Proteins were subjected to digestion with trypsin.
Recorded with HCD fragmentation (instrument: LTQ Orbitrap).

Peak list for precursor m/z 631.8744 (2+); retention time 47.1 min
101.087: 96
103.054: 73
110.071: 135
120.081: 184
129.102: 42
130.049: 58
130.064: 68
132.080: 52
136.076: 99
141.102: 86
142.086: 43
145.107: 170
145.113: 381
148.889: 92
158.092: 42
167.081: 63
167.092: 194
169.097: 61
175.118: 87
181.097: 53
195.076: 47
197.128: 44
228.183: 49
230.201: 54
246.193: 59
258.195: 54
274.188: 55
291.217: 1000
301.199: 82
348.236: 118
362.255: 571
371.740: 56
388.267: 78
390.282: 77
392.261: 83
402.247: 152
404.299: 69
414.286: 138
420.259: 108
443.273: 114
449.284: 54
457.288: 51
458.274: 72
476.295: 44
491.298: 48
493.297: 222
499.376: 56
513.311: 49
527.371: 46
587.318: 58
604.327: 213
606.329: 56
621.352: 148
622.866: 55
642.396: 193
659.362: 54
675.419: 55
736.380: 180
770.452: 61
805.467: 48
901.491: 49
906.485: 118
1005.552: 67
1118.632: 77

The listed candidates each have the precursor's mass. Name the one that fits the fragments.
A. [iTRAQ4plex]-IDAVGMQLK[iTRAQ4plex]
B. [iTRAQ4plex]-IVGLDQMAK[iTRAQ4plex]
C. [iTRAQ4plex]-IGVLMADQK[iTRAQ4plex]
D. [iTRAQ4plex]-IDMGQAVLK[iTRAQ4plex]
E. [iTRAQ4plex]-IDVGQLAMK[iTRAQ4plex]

Choice B, [iTRAQ4plex]-IVGLDQMAK[iTRAQ4plex]. The b and y ion matches total 4 for A, 13 for B, 6 for C, 4 for D and 5 for E.

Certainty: 0.99
Fragment assignments: a1 (230.201), b1 (258.195), y1-NH3 (274.188), y1 (291.217), y2 (362.255), b3 (414.286), y3 (493.297), a4 (499.376), b4 (527.371), y4-NH3 (604.327), y4 (621.352), precursor-H2O^2+ (622.866), b5 (642.396), y5 (736.380), b6 (770.452), b7 (901.491), y7 (906.485), y8 (1005.552)